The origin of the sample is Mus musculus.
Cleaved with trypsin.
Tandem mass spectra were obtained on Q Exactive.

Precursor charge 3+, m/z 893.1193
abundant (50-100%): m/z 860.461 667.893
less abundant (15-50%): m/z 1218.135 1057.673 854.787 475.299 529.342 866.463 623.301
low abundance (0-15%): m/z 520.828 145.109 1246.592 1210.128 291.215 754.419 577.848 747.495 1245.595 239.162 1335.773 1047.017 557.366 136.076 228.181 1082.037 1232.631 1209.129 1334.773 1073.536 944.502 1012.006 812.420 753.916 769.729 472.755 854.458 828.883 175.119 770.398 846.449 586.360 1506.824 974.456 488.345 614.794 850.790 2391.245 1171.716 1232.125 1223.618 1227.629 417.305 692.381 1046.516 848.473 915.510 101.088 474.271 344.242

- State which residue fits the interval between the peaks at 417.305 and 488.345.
  They sit 71.040 apart, and that matches alanine (A) (residue mass 71.037).

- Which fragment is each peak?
  136.08,Y immonium
145.11,whole tag
291.22,y1
417.31,b1
472.76,b7-H3PO4++
475.30,y3
488.35,b2
520.83,y7-NH3++
529.34,y7++
557.37,b3-H3PO4
577.85,y8-NH3++
586.36,y8++
623.30,b10-H3PO4++
667.89,y9++
747.50,y4
753.92,y11++
860.46,precursor-H3PO4+++
866.46,y13-H2O++
944.50,b7-H3PO4
1012.01,y16++
1046.52,y17-H3PO4++
1057.67,y7
1073.54,b8-H3PO4
1082.04,y18-H3PO4++
1171.72,y8
1245.60,b10-H3PO4
1246.59,b10-H3PO4 iso1
1334.77,y9
1335.77,y9 iso1
1506.82,y11

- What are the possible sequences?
  [iTRAQ4plex]-K[iTRAQ4plex]AS[Phospho]GSENEGDYNPGRK[iTRAQ4plex]PSK[iTRAQ4plex]
Probability: 0.95

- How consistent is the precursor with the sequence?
  The theoretical m/z is 893.1191, which gives an error of +0.2 ppm.